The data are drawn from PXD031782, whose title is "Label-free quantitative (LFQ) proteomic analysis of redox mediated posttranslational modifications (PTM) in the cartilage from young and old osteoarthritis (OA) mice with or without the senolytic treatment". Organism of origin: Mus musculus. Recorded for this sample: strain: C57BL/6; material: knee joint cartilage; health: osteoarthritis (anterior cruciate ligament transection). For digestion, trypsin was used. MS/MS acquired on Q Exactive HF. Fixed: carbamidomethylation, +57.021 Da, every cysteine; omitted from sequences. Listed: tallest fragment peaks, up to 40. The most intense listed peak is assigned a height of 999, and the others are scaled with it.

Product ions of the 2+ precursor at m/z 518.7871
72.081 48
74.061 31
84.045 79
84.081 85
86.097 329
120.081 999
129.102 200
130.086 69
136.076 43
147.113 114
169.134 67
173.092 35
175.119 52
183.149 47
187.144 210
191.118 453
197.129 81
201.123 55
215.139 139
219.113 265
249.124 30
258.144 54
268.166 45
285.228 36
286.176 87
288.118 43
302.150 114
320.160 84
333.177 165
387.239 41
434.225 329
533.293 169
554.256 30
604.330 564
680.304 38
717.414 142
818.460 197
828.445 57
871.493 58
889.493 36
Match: FATIAVTGEK
Probability correct: 99%
Runners-up: -
PTMs: none
Molecular formula: C47H77N11O15
Mass error: -0.4 ppm
Matched intensity: 92%
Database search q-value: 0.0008
Source protein: Myosin-1 (Myh1, Q5SX40)
Species: Mus musculus
Observed mass: 1035.560 Da
Labelled peaks: 72.081 is imm. V | 74.061 is imm. T | 84.045 is imm. E-18 | 84.081 is imm. K-17 | 86.097 is imm. L/I | 120.081 is imm. F | 129.102 is y1-18 | 130.086 is y1-17 | 147.113 is y1 | 173.092 is internal-AT | 187.144 is internal-TI-28 | 191.118 is a2 | 197.129 is internal-TI-18 | 201.123 is internal-VT | 215.139 is internal-TI | 219.113 is b2 | 258.144 is y2-18 | 268.166 is internal-ATI-18 | 286.176 is internal-ATI | 288.118 is internal-TGE | 302.150 is b3-18 | 320.160 is b3 | 333.177 is y3 | 434.225 is y4 | 533.293 is y5 | 604.330 is y6 | 717.414 is y7 | 818.460 is y8 | 871.493 is y9-18 | 889.493 is y9